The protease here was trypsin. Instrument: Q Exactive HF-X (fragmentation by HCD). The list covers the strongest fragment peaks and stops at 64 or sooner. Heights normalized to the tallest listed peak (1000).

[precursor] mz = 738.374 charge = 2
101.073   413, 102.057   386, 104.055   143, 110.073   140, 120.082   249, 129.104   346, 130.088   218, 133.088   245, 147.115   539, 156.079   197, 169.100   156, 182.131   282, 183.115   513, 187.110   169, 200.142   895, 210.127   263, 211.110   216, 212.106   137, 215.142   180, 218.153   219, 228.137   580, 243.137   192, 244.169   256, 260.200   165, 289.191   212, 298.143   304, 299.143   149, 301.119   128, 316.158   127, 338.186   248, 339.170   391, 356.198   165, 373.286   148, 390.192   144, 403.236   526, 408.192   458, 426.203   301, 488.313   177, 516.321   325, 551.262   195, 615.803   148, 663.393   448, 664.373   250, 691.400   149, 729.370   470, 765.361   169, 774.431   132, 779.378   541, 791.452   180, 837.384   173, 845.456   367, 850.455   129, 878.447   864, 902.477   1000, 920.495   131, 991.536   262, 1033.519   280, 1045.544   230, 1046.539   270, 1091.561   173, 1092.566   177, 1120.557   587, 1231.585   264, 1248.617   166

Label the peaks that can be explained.
147.12 (y1), 260.20 (y2), 373.29 (y3), 488.31 (y4), 845.46 (y7), 902.48 (y8), 1033.52 (y9), 1120.56 (y10), 1248.62 (y11), 228.14 (b2), 356.20 (b3), 129.10 (y1-18), 130.09 (y1-17), 1231.59 (y11-17), 615.80 (y11-18^2), 210.13 (b2-18), 211.11 (b2-17), 338.19 (b3-18), 339.17 (b3-17), 426.20 (b4-17), 101.07 (a1), 200.14 (a2), 729.37 (precursor-18^2), 102.06 (E immonium), 104.06 (M immonium)

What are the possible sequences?
QVQSMGPMEDLLK
Chance of being right: 0.99
Probably mixed in: LGEHNIDVLEGNEQFINAAK, 3+, precursor 737.72. Ions: 218.15 (y2), 289.19 (y3), 403.24 (y4), 516.32 (y5), 551.26 (b5), 663.39 (y6), 779.38 (b7), 791.45 (y7), 878.45 (b8), 920.50 (y8), 991.54 (b9), 1091.56 (y10)